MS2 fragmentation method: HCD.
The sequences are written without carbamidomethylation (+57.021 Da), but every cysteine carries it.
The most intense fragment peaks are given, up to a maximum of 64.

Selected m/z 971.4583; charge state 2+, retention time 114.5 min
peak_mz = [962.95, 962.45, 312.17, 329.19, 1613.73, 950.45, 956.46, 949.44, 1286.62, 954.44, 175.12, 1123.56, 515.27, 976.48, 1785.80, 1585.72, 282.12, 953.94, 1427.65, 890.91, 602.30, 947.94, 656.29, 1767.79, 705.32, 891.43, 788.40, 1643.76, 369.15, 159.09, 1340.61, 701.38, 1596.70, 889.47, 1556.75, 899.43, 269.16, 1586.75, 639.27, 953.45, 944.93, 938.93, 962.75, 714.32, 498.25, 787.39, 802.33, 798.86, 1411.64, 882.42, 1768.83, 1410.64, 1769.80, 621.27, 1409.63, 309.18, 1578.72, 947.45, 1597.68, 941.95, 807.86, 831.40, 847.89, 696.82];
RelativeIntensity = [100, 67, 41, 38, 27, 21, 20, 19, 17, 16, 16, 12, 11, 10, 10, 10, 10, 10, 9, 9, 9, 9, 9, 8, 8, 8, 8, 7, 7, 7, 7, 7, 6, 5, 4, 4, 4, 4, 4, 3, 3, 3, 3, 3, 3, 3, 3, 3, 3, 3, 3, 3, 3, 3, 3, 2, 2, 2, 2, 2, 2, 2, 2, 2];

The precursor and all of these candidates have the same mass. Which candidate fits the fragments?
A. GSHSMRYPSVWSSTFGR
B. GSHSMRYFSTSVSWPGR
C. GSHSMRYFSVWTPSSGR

B (GSHSMRYFSTSVSWPGR). Matching b and y ions: 9 for A, 21 for B and 11 for C.

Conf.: near certain, 99%
Peak assignments:
159.09  immonium W
175.12  y1
282.12  b3
312.17  y3-NH3
329.19  y3
369.15  b4
498.25  y4-NH3
515.27  y4
602.30  y5
621.27  b11(2+)
639.27  b6-NH3
656.29  b6
701.38  y6
705.32  b13-H2O(2+)
714.32  b13(2+)
787.39  y13(2+)
788.40  y7
798.86  b14-NH3(2+)
802.33  b7-NH3
889.47  y8
890.91  y15-NH3(2+)
899.43  y15(2+)
962.45  precursor-H2O(2+)
962.95  precursor-NH3(2+)
976.48  y9
1123.56  y10
1286.62  y11
1340.61  b12
1409.63  b13-H2O
1410.64  b13-H2O 13C
1411.64  b13-H2O 13C2
1427.65  b13
1556.75  y13-NH3
1585.72  a14
1596.70  b14-NH3
1613.73  b14
1643.76  y14-NH3
1767.79  b16